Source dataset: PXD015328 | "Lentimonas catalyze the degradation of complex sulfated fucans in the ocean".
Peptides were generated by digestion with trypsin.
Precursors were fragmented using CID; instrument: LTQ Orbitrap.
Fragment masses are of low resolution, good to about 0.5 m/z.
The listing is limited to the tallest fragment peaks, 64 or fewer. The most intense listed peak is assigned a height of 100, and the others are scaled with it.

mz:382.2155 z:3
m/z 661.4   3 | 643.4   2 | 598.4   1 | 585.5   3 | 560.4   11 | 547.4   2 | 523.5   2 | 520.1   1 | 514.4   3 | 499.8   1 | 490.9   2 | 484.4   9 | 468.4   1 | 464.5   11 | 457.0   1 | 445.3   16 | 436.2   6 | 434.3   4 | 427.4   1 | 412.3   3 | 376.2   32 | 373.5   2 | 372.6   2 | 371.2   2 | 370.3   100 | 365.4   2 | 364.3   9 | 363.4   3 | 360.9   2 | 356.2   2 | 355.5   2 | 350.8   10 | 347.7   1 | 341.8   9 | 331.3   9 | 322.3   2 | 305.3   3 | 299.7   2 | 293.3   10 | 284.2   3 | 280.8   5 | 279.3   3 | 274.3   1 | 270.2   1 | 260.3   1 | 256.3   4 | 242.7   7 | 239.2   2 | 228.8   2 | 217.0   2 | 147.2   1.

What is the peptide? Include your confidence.
  VRDINIESAK, probability 99%

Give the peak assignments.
{"239.2": "b2-NH3", "242.7": "b4 2+", "256.3": "b2", "299.7": "b5 2+", "305.3": "y3", "331.3": "y6 2+", "376.2": "parent-H2O 3+", "434.3": "y4", "445.3": "y8 2+", "464.5": "b8 2+", "484.4": "b4", "547.4": "y5", "598.4": "b5", "643.4": "y6-H2O", "661.4": "y6"}

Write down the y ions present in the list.
y3, y4, y5, y6 and y8.

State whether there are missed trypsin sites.
1 missed, following R2.